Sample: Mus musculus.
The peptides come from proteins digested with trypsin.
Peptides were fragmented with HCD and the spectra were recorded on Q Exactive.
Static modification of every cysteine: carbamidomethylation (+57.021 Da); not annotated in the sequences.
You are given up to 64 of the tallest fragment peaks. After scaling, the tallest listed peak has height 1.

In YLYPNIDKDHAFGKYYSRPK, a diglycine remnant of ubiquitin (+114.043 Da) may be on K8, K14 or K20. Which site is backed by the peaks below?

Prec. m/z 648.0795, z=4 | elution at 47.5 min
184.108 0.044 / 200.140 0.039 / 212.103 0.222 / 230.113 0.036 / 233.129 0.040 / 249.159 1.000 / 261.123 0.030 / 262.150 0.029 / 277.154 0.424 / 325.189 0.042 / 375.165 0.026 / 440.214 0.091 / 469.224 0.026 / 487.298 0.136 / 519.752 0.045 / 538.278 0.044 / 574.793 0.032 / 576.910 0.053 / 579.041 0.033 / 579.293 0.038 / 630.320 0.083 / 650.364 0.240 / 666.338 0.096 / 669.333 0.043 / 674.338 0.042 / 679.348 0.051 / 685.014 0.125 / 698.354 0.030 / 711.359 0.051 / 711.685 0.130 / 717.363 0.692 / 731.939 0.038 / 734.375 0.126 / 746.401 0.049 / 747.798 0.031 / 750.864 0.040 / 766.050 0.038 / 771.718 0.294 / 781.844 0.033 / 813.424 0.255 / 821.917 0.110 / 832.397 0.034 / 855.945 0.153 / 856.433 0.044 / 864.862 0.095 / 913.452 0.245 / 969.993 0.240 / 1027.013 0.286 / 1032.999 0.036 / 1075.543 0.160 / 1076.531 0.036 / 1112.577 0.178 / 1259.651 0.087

site: K14 | peptide: YLYPNIDKDHAFGK(gg)YYSRPK. The signal assigned to y11^2+ at 734.375, y8 at 1112.577 and y9 at 1259.651 is compatible with K14 and not with K8. For y4 at 487.298, y5 at 650.364 and y6 at 813.424, K14 gives a match and placement on K20 gives none.

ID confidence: 0.99
What each peak is:
184.108 → internal PN-CO
212.103 → internal PN
233.129 → internal YP-CO
249.159 → a2
261.123 → internal YP
277.154 → b2
325.189 → internal PNI
375.165 → internal YPN
440.214 → b3
487.298 → y4
538.278 → y17^4+
579.041 → y18^4+
579.293 → y18^4+ 13C
650.364 → y5
685.014 → y16^3+
717.363 → y17^3+
734.375 → y11^2+
771.718 → y18^3+
813.424 → y6
855.945 → y13^2+
913.452 → y14^2+
969.993 → y15^2+
1027.013 → y16^2+
1075.543 → y17^2+
1112.577 → y8
1259.651 → y9